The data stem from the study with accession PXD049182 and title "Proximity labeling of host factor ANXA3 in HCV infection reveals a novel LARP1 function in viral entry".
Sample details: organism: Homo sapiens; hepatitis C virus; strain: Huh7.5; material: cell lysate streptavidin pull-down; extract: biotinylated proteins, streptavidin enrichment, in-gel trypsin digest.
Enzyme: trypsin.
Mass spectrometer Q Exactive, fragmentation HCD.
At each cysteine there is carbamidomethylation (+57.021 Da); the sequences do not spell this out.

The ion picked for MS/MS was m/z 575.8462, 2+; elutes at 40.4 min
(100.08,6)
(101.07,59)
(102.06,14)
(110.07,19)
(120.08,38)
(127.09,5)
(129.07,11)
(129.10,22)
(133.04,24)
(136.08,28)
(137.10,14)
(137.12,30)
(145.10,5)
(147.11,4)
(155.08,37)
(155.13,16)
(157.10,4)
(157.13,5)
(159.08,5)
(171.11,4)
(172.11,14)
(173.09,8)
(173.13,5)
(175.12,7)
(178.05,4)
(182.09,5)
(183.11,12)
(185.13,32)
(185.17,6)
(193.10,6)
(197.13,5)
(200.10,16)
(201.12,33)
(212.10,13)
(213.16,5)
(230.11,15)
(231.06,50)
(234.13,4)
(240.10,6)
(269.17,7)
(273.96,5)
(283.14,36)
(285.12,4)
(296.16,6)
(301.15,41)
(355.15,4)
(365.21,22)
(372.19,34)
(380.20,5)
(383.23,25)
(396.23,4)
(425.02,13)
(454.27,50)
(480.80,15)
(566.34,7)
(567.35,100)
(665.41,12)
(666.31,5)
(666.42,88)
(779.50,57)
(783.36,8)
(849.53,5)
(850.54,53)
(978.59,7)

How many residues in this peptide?
Length: 11 residues.

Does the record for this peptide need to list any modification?
Yes. On the peptide: a heavy SILAC label on R11.

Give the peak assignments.
567.35 y5+; 666.42 y6+; 101.07 immonium Q; 779.50 y7+; 850.54 y8+; 454.27 y4+; 301.15 b3+; 155.08 b2-H2O+; 283.14 b3-H2O+; 372.19 b4+; 185.13 y1+; 383.23 y3+; 200.10 QA internal; 480.80 y9-H2O++; 230.11 TQ internal; 172.11 QA-CO internal; 212.10 TQ-H2O internal; 173.09 b2+; 978.59 y9+; 185.17 LV-CO internal; 145.10 a2+; 213.16 LV internal

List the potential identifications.
ATQALVLAPTR[+10.0083]
Chance of being right: 99%

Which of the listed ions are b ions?
b2, b3 and b4.

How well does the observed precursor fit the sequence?
The m/z should be 575.8445 in theory, so the error is +2.9 ppm.

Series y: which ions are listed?
y1, y3, y4, y5, y6, y7, y8 and y9.